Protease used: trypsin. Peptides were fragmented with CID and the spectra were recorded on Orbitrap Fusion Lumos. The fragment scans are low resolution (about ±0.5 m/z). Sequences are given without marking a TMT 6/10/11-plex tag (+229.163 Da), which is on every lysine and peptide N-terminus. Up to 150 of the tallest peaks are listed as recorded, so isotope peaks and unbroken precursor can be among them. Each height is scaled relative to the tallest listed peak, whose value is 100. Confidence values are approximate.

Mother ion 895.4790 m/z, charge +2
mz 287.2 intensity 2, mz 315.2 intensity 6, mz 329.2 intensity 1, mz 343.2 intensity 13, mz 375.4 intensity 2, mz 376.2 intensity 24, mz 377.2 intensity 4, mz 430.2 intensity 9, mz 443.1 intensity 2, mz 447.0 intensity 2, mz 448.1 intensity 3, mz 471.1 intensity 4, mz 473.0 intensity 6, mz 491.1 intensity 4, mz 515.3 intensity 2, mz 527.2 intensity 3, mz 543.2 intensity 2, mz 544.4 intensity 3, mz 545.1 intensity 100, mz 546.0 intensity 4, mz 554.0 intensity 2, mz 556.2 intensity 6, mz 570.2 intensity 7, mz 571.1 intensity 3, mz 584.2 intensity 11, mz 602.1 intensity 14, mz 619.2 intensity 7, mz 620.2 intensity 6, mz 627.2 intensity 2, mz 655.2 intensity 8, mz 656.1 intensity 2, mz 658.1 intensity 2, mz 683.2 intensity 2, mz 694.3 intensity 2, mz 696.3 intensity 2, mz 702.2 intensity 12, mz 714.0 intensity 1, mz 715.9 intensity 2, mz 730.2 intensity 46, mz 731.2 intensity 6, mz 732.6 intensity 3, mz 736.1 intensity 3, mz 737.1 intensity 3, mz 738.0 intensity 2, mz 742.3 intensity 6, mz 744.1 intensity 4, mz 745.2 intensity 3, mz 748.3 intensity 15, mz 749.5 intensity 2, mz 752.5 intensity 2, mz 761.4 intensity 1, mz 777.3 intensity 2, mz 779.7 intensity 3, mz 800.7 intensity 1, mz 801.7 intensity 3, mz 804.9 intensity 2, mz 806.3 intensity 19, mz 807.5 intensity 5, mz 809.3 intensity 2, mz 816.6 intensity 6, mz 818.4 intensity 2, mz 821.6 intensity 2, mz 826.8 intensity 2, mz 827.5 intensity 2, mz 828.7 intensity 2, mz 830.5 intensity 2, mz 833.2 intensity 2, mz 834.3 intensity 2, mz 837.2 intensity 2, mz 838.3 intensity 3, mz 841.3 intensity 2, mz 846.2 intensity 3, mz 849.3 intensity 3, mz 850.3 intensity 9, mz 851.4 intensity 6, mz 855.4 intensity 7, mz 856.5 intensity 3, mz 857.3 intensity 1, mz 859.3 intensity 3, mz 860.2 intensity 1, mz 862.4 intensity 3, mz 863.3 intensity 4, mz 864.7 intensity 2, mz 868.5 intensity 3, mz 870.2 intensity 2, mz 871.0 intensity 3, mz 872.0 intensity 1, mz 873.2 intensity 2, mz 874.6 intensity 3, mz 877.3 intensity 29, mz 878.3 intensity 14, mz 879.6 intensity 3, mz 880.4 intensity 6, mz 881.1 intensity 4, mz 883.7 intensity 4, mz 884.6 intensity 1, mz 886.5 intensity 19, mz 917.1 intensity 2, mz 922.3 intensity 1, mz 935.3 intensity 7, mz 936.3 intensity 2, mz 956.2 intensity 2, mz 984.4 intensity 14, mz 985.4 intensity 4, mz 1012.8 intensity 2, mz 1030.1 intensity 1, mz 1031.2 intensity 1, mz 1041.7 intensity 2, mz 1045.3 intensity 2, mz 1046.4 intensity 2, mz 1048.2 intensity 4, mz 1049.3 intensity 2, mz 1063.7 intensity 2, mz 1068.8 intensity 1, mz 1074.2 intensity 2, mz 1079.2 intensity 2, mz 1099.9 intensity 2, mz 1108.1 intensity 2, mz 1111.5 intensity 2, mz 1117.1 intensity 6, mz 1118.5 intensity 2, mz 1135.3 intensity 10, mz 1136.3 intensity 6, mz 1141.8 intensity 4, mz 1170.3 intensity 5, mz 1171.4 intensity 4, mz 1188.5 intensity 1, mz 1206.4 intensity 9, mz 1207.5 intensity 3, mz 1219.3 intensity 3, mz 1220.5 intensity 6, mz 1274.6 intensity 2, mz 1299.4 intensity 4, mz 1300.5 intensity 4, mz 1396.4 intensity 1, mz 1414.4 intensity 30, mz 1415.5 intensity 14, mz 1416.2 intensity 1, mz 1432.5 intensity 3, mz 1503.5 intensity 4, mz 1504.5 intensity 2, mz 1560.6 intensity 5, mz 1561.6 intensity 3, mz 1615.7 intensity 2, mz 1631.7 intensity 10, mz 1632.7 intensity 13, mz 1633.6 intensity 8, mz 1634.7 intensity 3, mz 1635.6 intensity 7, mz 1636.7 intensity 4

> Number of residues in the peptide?
The peptide is 13 residues long.

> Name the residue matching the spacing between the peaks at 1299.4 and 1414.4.
The gap amounts to 115.0; the matching residue is aspartate (D) at residue mass 115.0.

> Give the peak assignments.
y1 = 376.2 | y1 isotope = 377.2 | a3 = 443.1 | b3 = 471.1 | y2-H2O = 473.0 | y2 = 491.1 | a4 = 556.2 | b4 = 584.2 | y3-H2O = 602.1 | b5 = 655.2 | b5 isotope = 656.1 | b6 = 742.3 | y5 = 806.3 | y5 isotope = 807.5 | b7 = 855.4 | b7 isotope = 856.5 | p-H2O++ = 886.5 | y6 = 935.3 | y6 isotope = 936.3 | b8 = 984.4 | b8 isotope = 985.4 | y7 = 1048.2 | y7 isotope = 1049.3 | y8 = 1135.3 | y8 isotope = 1136.3 | b10 = 1170.3 | b10 isotope = 1171.4 | y9 = 1206.4 | y9 isotope = 1207.5 | b11 = 1299.4 | b12 = 1414.4 | b12 isotope = 1415.5 | y12 = 1503.5 | y12 isotope = 1504.5

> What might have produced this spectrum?
  GPSLASLEGEEDK | secure, 99%

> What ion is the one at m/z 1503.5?
Peak at m/z 1503.5, assigned y12: the last 12 residues (PSLASLEGEEDK), charge 1+.